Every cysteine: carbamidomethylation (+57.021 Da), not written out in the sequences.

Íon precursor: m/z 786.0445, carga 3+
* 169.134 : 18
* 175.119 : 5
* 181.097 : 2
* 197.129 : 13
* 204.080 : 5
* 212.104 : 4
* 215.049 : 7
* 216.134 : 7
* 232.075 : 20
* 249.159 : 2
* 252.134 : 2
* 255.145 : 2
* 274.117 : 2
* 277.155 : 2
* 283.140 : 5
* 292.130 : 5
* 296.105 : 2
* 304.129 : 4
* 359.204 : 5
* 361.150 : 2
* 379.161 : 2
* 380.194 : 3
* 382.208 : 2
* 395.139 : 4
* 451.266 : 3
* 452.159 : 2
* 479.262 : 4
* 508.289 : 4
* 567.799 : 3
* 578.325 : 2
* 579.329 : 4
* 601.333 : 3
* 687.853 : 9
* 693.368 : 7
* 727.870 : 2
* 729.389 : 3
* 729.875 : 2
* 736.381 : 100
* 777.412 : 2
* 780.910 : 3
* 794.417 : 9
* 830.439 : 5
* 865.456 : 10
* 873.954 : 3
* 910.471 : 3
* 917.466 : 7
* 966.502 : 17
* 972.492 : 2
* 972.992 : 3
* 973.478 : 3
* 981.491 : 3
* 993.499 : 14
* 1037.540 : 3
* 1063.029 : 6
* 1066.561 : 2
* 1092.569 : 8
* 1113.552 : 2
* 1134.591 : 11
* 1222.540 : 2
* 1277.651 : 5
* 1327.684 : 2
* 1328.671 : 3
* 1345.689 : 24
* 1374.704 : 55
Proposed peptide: ACYQSWSKPNPATATNAGYLR
Confidence: very high
Mods: only the fixed ones
Formula: C103H154N30O32S
Theoretical neutral mass: 2355.1066 Da
Mass error: +2.1 ppm
Bonds covered: 16 of 20
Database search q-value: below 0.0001
Taxon: Frankia alni
Residues the ladder does not order: A1-C2, S7-K8, P9-N10, Y19-L20
Peaks accounted for: 175.119 (y1); 204.080 (a2); 232.075 (b2); 283.140 (int NPA); 292.130 (int AGY); 361.150 (int SWS); 379.161 (int YQS); 380.194 (int PNPA); 395.139 (b3); 451.266 (y3); 452.159 (int CYQ); 508.289 (y4); 567.799 (y11^2); 579.329 (y5); 693.368 (y6); 780.910 (y15^2); 794.417 (y7); 865.456 (y8); 873.954 (y16^2); 917.466 (y17^2); 966.502 (y9); 972.492 (y18-18^2); 972.992 (y18-17^2); 981.491 (y18^2); 1037.540 (y10); 1063.029 (y19^2); 1134.591 (y11); 1222.540 (b10); 1327.684 (y13-18); 1328.671 (y13-17); 1345.689 (y13)
Probable co-eluting peptide: VPPGQVYTQIESPR/2 at m/z 785.92, with 197.129 (b2); 359.204 (y3); 479.262 (b5); 601.333 (y5); 729.389 (y6); 830.439 (y7); 993.499 (y8); 1092.569 (y9); 1277.651 (y11); 1374.704 (y12)

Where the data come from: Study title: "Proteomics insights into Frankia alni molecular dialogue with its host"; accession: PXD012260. The sample analysed here came from Frankia alni ACN14a. Sample details: strain: ACN14a. The digesting enzyme was trypsin. Acquired on Q Exactive.